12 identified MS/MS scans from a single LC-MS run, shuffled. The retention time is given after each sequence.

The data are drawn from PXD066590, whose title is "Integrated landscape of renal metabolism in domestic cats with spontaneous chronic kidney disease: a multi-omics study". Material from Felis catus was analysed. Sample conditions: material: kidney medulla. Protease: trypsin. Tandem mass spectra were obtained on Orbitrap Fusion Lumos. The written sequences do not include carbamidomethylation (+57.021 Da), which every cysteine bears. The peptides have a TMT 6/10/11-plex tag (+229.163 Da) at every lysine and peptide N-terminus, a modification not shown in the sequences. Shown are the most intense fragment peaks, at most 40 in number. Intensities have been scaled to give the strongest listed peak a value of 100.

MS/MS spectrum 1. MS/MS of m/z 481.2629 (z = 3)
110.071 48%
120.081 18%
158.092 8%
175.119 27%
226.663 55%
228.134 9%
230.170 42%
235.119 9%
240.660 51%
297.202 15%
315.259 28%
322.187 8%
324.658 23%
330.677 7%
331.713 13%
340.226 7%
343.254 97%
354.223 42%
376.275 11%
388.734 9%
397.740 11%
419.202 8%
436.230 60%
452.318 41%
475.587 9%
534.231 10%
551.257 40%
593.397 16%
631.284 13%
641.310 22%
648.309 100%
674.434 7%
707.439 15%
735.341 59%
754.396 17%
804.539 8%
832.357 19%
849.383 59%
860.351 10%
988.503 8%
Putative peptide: LHLNSPDNFR - 0.99
Identified fragments:
110.071 48% Imm-H
120.081 18% Imm-F
158.092 8% y1-NH3+
175.119 27% y1+
226.663 55% ?
228.134 9% int. LN
230.170 42% cleaved tag
235.119 9% ?
240.660 51% b2++
297.202 15% b3++
315.259 28% a1+
322.187 8% y2+
324.658 23% y5++
330.677 7% ?
331.713 13% ?
340.226 7% ?
343.254 97% b1+
354.223 42% b4++
376.275 11% ?
388.734 9% b5-H2O++
397.740 11% b5++
419.202 8% y3-NH3+
436.230 60% y3+
452.318 41% a2+
475.587 9% precursor-NH3+++
534.231 10% y4-NH3+
551.257 40% y4+
593.397 16% b3+
631.284 13% y5-NH3+
641.310 22% ?
648.309 100% y5+
674.434 7% ?
707.439 15% b4+
735.341 59% y6+
754.396 17% ?
804.539 8% ?
832.357 19% y7-NH3+
849.383 59% y7+
860.351 10% ?
988.503 8% ?
RT: 39.2 min

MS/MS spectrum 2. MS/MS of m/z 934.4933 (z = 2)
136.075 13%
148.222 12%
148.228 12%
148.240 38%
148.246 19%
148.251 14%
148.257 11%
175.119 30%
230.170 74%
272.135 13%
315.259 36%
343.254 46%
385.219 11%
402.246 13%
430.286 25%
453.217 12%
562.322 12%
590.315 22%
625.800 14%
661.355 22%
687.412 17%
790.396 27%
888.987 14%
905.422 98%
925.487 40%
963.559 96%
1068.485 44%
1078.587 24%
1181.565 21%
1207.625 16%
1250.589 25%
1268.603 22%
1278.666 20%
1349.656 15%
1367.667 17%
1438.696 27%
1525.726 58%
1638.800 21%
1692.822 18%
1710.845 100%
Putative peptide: LSCAEDYLSVVLNR - 0.99
Identified fragments:
136.075 13% Imm-Y
148.222 12% ?
148.228 12% ?
148.240 38% ?
148.246 19% ?
148.251 14% ?
148.257 11% ?
175.119 30% y1+
230.170 74% cleaved tag
272.135 13% y2-NH3+
315.259 36% a1+
343.254 46% b1+
385.219 11% y3-NH3+
402.246 13% y3+
430.286 25% b2+
453.217 12% ?
562.322 12% a3+
590.315 22% b3+
625.800 14% ?
661.355 22% b4+
687.412 17% y6+
790.396 27% b5+
888.987 14% ?
905.422 98% b6+
925.487 40% precursor-H2O++
963.559 96% y8+
1068.485 44% b7+
1078.587 24% y9+
1181.565 21% b8+
1207.625 16% y10+
1250.589 25% b9-H2O+
1268.603 22% b9+
1278.666 20% y11+
1349.656 15% b10-H2O+
1367.667 17% b10+
1438.696 27% y12+
1525.726 58% y13+
1638.800 21% ?
1692.822 18% ?
1710.845 100% ?
RT: 171.0 min

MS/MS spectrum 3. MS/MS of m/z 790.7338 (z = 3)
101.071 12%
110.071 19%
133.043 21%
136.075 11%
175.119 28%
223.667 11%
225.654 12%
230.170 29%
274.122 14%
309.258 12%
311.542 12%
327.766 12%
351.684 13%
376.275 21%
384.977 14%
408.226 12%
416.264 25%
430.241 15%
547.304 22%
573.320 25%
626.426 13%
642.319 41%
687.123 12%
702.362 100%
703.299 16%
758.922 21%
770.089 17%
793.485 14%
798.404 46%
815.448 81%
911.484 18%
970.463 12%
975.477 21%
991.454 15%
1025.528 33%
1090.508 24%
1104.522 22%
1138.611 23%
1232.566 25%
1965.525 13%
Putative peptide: SQQEICEQLNINHMIQR - 0.99
Identified fragments:
101.071 12% Imm-Q
110.071 19% Imm-H
133.043 21% Imm-C(cam)
136.075 11% ?
175.119 28% y1+
223.667 11% ?
225.654 12% ?
230.170 29% cleaved tag
274.122 14% int. IC
309.258 12% ?
311.542 12% ?
327.766 12% ?
351.684 13% ?
376.275 21% ?
384.977 14% ?
408.226 12% ?
416.264 25% y3+
430.241 15% ?
547.304 22% y4+
573.320 25% b3+
626.426 13% ?
642.319 41% ?
687.123 12% ?
702.362 100% b4+
703.299 16% ?
758.922 21% ?
770.089 17% ?
793.485 14% ?
798.404 46% y6+
815.448 81% b5+
911.484 18% y7+
970.463 12% ?
975.477 21% b6+
991.454 15% ?
1025.528 33% y8+
1090.508 24% ?
1104.522 22% b7+
1138.611 23% y9+
1232.566 25% b8+
1965.525 13% ?
RT: 88.4 min

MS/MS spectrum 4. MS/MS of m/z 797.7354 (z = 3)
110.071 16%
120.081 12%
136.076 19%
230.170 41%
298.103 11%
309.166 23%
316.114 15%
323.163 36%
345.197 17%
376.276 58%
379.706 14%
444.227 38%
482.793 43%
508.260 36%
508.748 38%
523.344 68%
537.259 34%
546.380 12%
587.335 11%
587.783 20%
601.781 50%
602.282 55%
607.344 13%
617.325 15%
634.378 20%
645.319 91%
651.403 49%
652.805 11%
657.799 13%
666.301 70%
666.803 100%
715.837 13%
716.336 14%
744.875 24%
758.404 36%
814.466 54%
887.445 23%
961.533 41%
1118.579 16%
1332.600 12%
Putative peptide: DYHIEEGEEVFYQFK - 0.99
Identified fragments:
110.071 16% Imm-H
120.081 12% Imm-F
136.076 19% Imm-Y
230.170 41% cleaved tag
298.103 11% int. EEG-H2O
309.166 23% ?
316.114 15% int. EEG
323.163 36% b3++
345.197 17% b1+
376.276 58% y1+
379.706 14% b4++
444.227 38% b5++
482.793 43% ?
508.260 36% b2+
508.748 38% b6++
523.344 68% y2+
537.259 34% b7++
546.380 12% ?
587.335 11% ?
587.783 20% ?
601.781 50% b8++
602.282 55% b8++ isotope
607.344 13% ?
617.325 15% a3+
634.378 20% y3-NH3+
645.319 91% b3+
651.403 49% y3+
652.805 11% ?
657.799 13% ?
666.301 70% b9++
666.803 100% b9++ isotope
715.837 13% b10++
716.336 14% b10++ isotope
744.875 24% ?
758.404 36% b4+
814.466 54% y4+
887.445 23% b5+
961.533 41% y5+
1118.579 16% ?
1332.600 12% ?
RT: 128.7 min

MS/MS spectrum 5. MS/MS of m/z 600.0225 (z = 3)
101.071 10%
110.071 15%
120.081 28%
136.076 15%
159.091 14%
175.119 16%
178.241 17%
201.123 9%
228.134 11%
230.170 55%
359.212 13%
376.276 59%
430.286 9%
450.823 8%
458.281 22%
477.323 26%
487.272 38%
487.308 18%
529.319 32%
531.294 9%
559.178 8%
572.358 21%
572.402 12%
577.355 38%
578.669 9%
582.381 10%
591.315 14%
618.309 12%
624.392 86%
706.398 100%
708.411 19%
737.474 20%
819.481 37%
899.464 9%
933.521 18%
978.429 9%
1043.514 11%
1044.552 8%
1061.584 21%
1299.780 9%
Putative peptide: TFVEINQIFTK - 0.98
Identified fragments:
101.071 10% Imm-Q
110.071 15% ?
120.081 28% Imm-F
136.076 15% ?
159.091 14% ?
175.119 16% ?
178.241 17% ?
201.123 9% ?
228.134 11% int. IN
230.170 55% cleaved tag
359.212 13% ?
376.276 59% y1+
430.286 9% ?
450.823 8% ?
458.281 22% ?
477.323 26% y2+
487.272 38% ?
487.308 18% ?
529.319 32% ?
531.294 9% ?
559.178 8% ?
572.358 21% ?
572.402 12% ?
577.355 38% b3+
578.669 9% ?
582.381 10% ?
591.315 14% ?
618.309 12% ?
624.392 86% y3+
706.398 100% b4+
708.411 19% ?
737.474 20% y4+
819.481 37% b5+
899.464 9% ?
933.521 18% b6+
978.429 9% ?
1043.514 11% ?
1044.552 8% b7-NH3+
1061.584 21% b7+
1299.780 9% ?
RT: 144.2 min

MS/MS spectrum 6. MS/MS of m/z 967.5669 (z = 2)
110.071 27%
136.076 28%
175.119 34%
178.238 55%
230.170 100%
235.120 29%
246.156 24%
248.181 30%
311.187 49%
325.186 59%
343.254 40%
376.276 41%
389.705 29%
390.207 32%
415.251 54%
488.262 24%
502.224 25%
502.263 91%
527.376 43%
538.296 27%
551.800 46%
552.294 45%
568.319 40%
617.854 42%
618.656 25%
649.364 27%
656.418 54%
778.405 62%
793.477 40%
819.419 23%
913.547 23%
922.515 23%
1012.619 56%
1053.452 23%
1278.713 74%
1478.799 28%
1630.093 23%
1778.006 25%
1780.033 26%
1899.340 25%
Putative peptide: LLAEHEVNVLVLEAR - 0.99
Identified fragments:
110.071 27% Imm-H
136.076 28% ?
175.119 34% y1+
178.238 55% ?
230.170 100% cleaved tag
235.120 29% ?
246.156 24% y2+
248.181 30% ?
311.187 49% ?
325.186 59% ?
343.254 40% b1+
376.276 41% ?
389.705 29% ?
390.207 32% ?
415.251 54% ?
488.262 24% ?
502.224 25% ?
502.263 91% ?
527.376 43% b3+
538.296 27% ?
551.800 46% ?
552.294 45% ?
568.319 40% b8++
617.854 42% b9++
618.656 25% ?
649.364 27% ?
656.418 54% b4+
778.405 62% ?
793.477 40% b5+
819.419 23% ?
913.547 23% y8+
922.515 23% b6+
1012.619 56% y9+
1053.452 23% ?
1278.713 74% y11+
1478.799 28% y13+
1630.093 23% ?
1778.006 25% ?
1780.033 26% ?
1899.340 25% ?
RT: 124.5 min

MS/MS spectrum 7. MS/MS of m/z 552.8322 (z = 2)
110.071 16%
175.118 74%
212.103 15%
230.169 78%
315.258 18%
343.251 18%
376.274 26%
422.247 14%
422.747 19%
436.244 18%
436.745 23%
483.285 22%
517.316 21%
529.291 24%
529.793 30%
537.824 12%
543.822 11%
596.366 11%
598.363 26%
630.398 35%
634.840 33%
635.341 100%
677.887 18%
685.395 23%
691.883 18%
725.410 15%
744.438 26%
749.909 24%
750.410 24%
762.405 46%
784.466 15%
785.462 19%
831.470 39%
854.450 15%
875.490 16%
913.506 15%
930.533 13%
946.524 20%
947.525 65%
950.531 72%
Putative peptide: ISSLNSVR - 0.98
Identified fragments:
110.071 16% ?
175.118 74% y1+
212.103 15% ?
230.169 78% cleaved tag
315.258 18% a1+
343.251 18% b1+
376.274 26% ?
422.247 14% ?
422.747 19% ?
436.244 18% ?
436.745 23% ?
483.285 22% ?
517.316 21% b3+
529.291 24% ?
529.793 30% ?
537.824 12% ?
543.822 11% precursor-H2O++
596.366 11% ?
598.363 26% ?
630.398 35% b4+
634.840 33% ?
635.341 100% ?
677.887 18% ?
685.395 23% ?
691.883 18% ?
725.410 15% ?
744.438 26% b5+
749.909 24% ?
750.410 24% ?
762.405 46% y7+
784.466 15% ?
785.462 19% ?
831.470 39% b6+
854.450 15% ?
875.490 16% ?
913.506 15% b7-NH3+
930.533 13% b7+
946.524 20% ?
947.525 65% ?
950.531 72% ?
RT: 36.7 min

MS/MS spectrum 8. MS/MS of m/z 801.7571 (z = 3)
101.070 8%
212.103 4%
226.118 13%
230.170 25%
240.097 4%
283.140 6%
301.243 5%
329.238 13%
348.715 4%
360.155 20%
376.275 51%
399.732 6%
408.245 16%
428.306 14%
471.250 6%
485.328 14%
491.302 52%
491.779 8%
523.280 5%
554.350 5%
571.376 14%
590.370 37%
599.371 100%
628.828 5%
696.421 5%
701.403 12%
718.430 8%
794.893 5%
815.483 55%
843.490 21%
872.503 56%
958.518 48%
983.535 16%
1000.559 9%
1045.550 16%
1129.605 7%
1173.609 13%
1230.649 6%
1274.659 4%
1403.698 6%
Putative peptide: VVGNPFDSQTEQGPQVDK - 0.99
Identified fragments:
101.070 8% Imm-Q
212.103 4% int. NP
226.118 13% int. PQ
230.170 25% cleaved tag
240.097 4% ?
283.140 6% int. QGP
301.243 5% a1+
329.238 13% b1+
348.715 4% ?
360.155 20% int. PFD
376.275 51% y1+
399.732 6% y5-NH3++
408.245 16% y5++
428.306 14% b2+
471.250 6% ?
485.328 14% b3+
491.302 52% y2+
491.779 8% y7-H2O++
523.280 5% ?
554.350 5% ?
571.376 14% a4+
590.370 37% y3+
599.371 100% b4+
628.828 5% ?
696.421 5% b5+
701.403 12% y4-NH3+
718.430 8% y4+
794.893 5% ?
815.483 55% y5+
843.490 21% b6+
872.503 56% y6+
958.518 48% b7+
983.535 16% y7-NH3+
1000.559 9% y7+
1045.550 16% b8+
1129.605 7% y8+
1173.609 13% b9+
1230.649 6% y9+
1274.659 4% b10+
1403.698 6% b11+
RT: 107.4 min

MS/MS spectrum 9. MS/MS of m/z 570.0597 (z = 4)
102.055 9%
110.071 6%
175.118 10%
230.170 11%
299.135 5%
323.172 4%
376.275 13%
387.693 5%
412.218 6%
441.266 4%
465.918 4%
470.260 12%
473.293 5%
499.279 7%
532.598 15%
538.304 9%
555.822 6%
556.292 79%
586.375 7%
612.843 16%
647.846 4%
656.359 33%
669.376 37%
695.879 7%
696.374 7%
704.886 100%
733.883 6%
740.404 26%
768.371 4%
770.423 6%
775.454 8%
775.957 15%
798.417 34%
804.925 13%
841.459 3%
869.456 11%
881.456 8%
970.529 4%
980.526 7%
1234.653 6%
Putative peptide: GPGDLEAPSNLVISERTHR - 0.99
Identified fragments:
102.055 9% Imm-E
110.071 6% Imm-H
175.118 10% y1+
230.170 11% cleaved tag
299.135 5% int. PSN
323.172 4% ?
376.275 13% ?
387.693 5% ?
412.218 6% int. PSNL
441.266 4% b3+
465.918 4% ?
470.260 12% y12+++
473.293 5% ?
499.279 7% y8++
532.598 15% ?
538.304 9% ?
555.822 6% y9++
556.292 79% b4+
586.375 7% ?
612.843 16% y10++
647.846 4% y11-NH3++
656.359 33% y11++
669.376 37% b5+
695.879 7% y12-H2O++
696.374 7% y12-NH3++
704.886 100% y12++
733.883 6% ?
740.404 26% y13++
768.371 4% y6-NH3+
770.423 6% a6+
775.454 8% ?
775.957 15% ?
798.417 34% b6+
804.925 13% y14++
841.459 3% a7+
869.456 11% b7+
881.456 8% y7-NH3+
970.529 4% ?
980.526 7% y8-NH3+
1234.653 6% ?
RT: 53.0 min

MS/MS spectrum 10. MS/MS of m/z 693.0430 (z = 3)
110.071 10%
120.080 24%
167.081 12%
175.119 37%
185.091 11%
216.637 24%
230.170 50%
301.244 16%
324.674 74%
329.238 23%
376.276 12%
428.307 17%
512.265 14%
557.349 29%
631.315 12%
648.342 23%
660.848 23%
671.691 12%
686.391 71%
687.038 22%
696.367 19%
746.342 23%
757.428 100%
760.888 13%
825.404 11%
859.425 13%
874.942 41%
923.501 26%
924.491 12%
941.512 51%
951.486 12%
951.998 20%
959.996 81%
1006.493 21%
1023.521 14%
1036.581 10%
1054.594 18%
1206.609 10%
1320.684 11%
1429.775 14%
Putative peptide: VVEEAPSIFLDSETRR - 0.99
Identified fragments:
110.071 10% ?
120.080 24% Imm-F
167.081 12% int. PS-H2O
175.119 37% y1+
185.091 11% int. PS
216.637 24% y3++
230.170 50% cleaved tag
301.244 16% a1+
324.674 74% y5++
329.238 23% b1+
376.276 12% ?
428.307 17% b2+
512.265 14% y8++
557.349 29% b3+
631.315 12% y5-NH3+
648.342 23% y5+
660.848 23% y11++
671.691 12% ?
686.391 71% b4+
687.038 22% precursor-H2O+++
696.367 19% y12++
746.342 23% y6-NH3+
757.428 100% b5+
760.888 13% y13++
825.404 11% y14++
859.425 13% y7-NH3+
874.942 41% y15++
923.501 26% b7-H2O+
924.491 12% ?
941.512 51% b7+
951.486 12% ?
951.998 20% b15++
959.996 81% ?
1006.493 21% y8-NH3+
1023.521 14% y8+
1036.581 10% b8-H2O+
1054.594 18% b8+
1206.609 10% y10-NH3+
1320.684 11% y11+
1429.775 14% b11+
RT: 109.6 min

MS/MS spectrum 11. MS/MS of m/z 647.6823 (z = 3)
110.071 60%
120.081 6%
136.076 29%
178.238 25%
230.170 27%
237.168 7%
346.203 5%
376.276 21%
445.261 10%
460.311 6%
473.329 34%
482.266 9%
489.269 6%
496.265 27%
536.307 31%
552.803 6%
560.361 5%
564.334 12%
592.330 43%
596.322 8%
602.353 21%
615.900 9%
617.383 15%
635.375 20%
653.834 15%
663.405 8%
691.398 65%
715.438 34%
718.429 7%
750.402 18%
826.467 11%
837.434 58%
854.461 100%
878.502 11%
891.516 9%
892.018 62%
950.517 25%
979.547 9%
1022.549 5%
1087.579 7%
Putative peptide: TNFVYHLSDVCK - 0.99
Identified fragments:
110.071 60% Imm-H
120.081 6% Imm-F
136.076 29% Imm-Y
178.238 25% ?
230.170 27% cleaved tag
237.168 7% ?
346.203 5% ?
376.276 21% y1+
445.261 10% b2+
460.311 6% ?
473.329 34% ?
482.266 9% ?
489.269 6% ?
496.265 27% b6++
536.307 31% y2+
552.803 6% b7++
560.361 5% ?
564.334 12% a3+
592.330 43% b3+
596.322 8% b8++
602.353 21% ?
615.900 9% ?
617.383 15% ?
635.375 20% y3+
653.834 15% b9++
663.405 8% a4+
691.398 65% b4+
715.438 34% ?
718.429 7% ?
750.402 18% y4+
826.467 11% a5+
837.434 58% y5+
854.461 100% b5+
878.502 11% ?
891.516 9% ?
892.018 62% ?
950.517 25% y6+
979.547 9% ?
1022.549 5% ?
1087.579 7% y7+
RT: 87.4 min

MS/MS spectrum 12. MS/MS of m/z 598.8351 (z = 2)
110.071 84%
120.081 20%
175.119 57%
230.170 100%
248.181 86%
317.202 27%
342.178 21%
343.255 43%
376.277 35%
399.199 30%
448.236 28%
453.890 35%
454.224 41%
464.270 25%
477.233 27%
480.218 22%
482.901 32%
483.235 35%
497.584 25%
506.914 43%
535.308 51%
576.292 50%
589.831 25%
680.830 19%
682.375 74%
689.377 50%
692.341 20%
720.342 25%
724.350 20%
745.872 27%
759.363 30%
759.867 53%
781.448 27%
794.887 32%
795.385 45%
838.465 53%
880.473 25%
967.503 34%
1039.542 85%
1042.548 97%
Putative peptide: SFAFVGPSR - 0.99
Identified fragments:
110.071 84% ?
120.081 20% Imm-F
175.119 57% y1+
230.170 100% cleaved tag
248.181 86% ?
317.202 27% b1+
342.178 21% y3-NH3+
343.255 43% ?
376.277 35% ?
399.199 30% y4-NH3+
448.236 28% ?
453.890 35% ?
454.224 41% ?
464.270 25% b2+
477.233 27% ?
480.218 22% ?
482.901 32% ?
483.235 35% ?
497.584 25% ?
506.914 43% ?
535.308 51% b3+
576.292 50% ?
589.831 25% precursor-H2O++
680.830 19% ?
682.375 74% b4+
689.377 50% ?
692.341 20% ?
720.342 25% ?
724.350 20% ?
745.872 27% ?
759.363 30% ?
759.867 53% ?
781.448 27% b5+
794.887 32% ?
795.385 45% ?
838.465 53% b6+
880.473 25% y8+
967.503 34% ?
1039.542 85% ?
1042.548 97% ?
RT: 73.7 min